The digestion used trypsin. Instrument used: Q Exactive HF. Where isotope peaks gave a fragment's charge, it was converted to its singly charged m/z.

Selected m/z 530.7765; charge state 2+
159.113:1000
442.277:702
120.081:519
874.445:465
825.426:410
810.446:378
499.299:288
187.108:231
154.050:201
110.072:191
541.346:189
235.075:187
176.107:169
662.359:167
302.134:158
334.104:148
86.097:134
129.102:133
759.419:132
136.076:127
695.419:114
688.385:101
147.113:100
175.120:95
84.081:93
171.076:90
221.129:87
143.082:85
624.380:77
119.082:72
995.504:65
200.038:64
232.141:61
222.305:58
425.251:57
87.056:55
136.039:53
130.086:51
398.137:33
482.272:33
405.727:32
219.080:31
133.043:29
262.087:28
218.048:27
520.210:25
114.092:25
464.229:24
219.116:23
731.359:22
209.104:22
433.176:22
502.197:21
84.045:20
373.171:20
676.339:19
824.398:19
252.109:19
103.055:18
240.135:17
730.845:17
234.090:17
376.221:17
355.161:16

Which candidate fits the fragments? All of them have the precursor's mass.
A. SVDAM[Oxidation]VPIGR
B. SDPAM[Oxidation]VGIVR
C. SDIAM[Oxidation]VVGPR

Option A. b and y ions matched in the spectrum: 11 for A, 1 for B and 1 for C.

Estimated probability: 99%
Fragment ions:
175.12	y1
232.14	y2
442.28	y4
541.35	y5
688.39	y6
759.42	y7
874.45	y8
187.11	b2
302.13	b3
373.17	b4
520.21	b5
425.25	y4-NH3
624.38	y6-CH4SO
695.42	y7-CH4SO
810.45	y8-CH4SO
355.16	b4-H2O
502.20	b5-H2O
159.11	a2
219.08	internal-AM[Oxidation]
334.10	internal-DAM[Oxidation]
433.18	internal-VDAM[Oxidation]
86.10	imm. L/I